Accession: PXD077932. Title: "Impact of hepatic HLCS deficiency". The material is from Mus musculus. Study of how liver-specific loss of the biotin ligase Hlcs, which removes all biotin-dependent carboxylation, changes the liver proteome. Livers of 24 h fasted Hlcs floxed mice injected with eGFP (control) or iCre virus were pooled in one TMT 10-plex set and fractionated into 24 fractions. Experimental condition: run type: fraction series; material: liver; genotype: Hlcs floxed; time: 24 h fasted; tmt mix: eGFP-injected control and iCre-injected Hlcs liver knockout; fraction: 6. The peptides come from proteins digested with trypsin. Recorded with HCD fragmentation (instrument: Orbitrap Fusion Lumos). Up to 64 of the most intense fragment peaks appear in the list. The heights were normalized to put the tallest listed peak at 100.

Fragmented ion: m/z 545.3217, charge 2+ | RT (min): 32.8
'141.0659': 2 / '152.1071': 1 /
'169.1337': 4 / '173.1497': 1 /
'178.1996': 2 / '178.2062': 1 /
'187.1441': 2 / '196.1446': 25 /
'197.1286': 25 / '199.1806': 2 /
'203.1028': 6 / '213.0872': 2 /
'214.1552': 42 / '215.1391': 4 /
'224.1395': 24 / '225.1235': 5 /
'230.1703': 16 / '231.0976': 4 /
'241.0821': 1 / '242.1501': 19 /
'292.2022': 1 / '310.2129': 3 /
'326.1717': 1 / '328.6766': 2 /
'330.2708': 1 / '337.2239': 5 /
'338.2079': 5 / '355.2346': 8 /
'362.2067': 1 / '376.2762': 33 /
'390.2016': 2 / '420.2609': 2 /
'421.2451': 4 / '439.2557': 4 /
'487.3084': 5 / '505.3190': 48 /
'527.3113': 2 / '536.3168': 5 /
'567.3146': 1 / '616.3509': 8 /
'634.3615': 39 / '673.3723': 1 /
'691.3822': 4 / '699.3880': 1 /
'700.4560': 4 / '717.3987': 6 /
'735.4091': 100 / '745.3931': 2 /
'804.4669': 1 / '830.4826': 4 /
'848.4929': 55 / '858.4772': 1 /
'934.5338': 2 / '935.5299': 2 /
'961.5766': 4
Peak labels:
ion	m/z
y1 +K[+229.1629]	376.28
y2 +E	505.32
y3 +E	634.36
y4 +T	735.41
y5 +I	848.49
y6 +L	961.58
b2 +QL	242.15
b3 +I	355.23
y2-H2O	487.31
y3-H2O	616.35
y4-H2O	717.40
y5-H2O	830.48
b2-H2O	224.14
b2-NH3	225.12
b3-H2O	337.22
b3-NH3	338.21
b4-NH3	439.26
b5-H2O	567.31
a2	214.16
precursor-H2O++	536.32
internal-IT-CO	187.14
internal-IT-H2O	197.13
internal-TE-CO	203.10
internal-TE-H2O	213.09
internal-IT	215.14
internal-TE	231.10
cleaved tag	230.17
Assignment: QLITEEK[+229.1629] 99%
Calculated monoisotopic mass: 1088.6280 Da
Intensity explained: 86%
Cleavages seen: 6 of 6
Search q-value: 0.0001
Protein match: Dipeptidyl peptidase 4 (Dpp4, P28843)
Location: 135-141